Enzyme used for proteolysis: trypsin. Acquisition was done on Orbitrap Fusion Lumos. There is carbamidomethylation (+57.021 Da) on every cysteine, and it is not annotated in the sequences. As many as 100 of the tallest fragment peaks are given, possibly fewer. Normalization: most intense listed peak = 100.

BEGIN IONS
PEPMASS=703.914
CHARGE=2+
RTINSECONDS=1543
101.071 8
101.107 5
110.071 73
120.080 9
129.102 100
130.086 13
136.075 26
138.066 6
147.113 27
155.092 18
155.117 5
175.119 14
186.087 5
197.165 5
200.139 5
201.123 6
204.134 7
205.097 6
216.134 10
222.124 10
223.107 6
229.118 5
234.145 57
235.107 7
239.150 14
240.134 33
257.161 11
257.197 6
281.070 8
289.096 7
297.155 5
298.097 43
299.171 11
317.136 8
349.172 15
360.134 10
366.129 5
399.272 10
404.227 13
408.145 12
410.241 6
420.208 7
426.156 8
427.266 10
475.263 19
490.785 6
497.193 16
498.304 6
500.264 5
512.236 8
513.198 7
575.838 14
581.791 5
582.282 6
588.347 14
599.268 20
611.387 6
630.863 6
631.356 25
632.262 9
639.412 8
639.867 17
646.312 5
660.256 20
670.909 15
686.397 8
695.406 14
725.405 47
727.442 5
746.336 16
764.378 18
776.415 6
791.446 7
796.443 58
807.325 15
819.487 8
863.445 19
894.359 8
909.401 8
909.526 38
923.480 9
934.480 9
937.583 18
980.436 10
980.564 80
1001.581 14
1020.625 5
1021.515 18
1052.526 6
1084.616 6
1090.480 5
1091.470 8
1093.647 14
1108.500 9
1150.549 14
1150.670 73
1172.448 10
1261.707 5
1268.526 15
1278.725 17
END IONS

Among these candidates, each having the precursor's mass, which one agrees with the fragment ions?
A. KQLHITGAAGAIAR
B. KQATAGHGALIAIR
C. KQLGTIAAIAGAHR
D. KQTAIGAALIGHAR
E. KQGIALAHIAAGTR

E, KQGIALAHIAAGTR. Ion types: b and y; matched: 7 for A, 6 for B, 10 for C, 6 for D and 20 for E.

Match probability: 0.99
Explained peaks: 101.071 = immonium Q | 101.107 = a1 | 110.071 = immonium H | 175.119 = y1 | 186.087 = QG internal | 239.150 = b2-H2O | 240.134 = b2-NH3 | 257.161 = b2 | 297.155 = b3-NH3 | 299.171 = QGI internal | 399.272 = a4 | 404.227 = y4 | 410.241 = b8²⁺ | 427.266 = b4 | 475.263 = y5 | 490.785 = y10²⁺ | 498.304 = b5 | 575.838 = y12²⁺ | 588.347 = y6 | 611.387 = b6 | 630.863 = y13-H2O²⁺ | 631.356 = y13-NH3²⁺ | 639.867 = y13²⁺ | 695.406 = parent-NH3²⁺ | 725.405 = y7 | 796.443 = y8 | 819.487 = b8 | 909.526 = y9 | 980.564 = y10 | 1093.647 = y11 | 1150.670 = y12 | 1261.707 = y13-NH3 | 1278.725 = y13
Apparently also in the isolation window: HCQAYFSYDSK, 2+, precursor 703.29. Ions: 147.113 = y1 | 234.145 = y2 | 298.097 = b2 | 349.172 = y3 | 426.156 = b3 | 497.193 = b4 | 512.236 = y4 | 599.268 = y5 | 660.256 = b5 | 746.336 = y6 | 807.325 = b6 | 894.359 = b7 | 909.401 = y7 | 980.436 = y8 | 1108.500 = y9 | 1172.448 = b9 | 1268.526 = y10